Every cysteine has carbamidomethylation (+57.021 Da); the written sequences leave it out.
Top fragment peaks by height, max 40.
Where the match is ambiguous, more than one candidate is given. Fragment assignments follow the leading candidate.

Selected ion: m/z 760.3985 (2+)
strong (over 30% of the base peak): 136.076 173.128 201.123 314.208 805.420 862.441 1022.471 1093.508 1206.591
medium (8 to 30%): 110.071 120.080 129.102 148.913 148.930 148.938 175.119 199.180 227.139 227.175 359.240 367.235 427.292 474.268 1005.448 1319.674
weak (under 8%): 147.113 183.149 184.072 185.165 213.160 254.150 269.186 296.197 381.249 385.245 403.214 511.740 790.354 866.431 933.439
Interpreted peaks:
ion	m/z
y1 +R	175.119
y3 +AL	359.240
y4 +D	474.268
y7 +PYA	805.420
y7 2+	403.214
y8 +G	862.441
y9 +C	1022.471
y9 2+	511.740
y10 +A	1093.508
y11 +L	1206.591
y12 +I	1319.674
b2 +TV	201.123
b3 +I	314.208
b4 +L	427.292
y9-NH3	1005.448
b3-H2O	296.197
a2	173.128
VI-CO internal	185.165
IL-CO internal	199.180
VI internal	213.160
IL internal	227.175
imm(Y)	136.076
First choice: TVILACGPYADALR (0.99)
Elemental formula: C67H110N18O20S; Calculated monoisotopic mass: 1518.7864 Da; Explained intensity: 82%; Bonds covered: 9 of 13

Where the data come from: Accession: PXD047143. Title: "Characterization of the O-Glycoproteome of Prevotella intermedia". Source organism: Prevotella intermedia ATCC 25611 = DSM 20706. Conditions of this sample: strain: ATCC 25611. Protein cleavage by trypsin. Instrument: Orbitrap Fusion Lumos.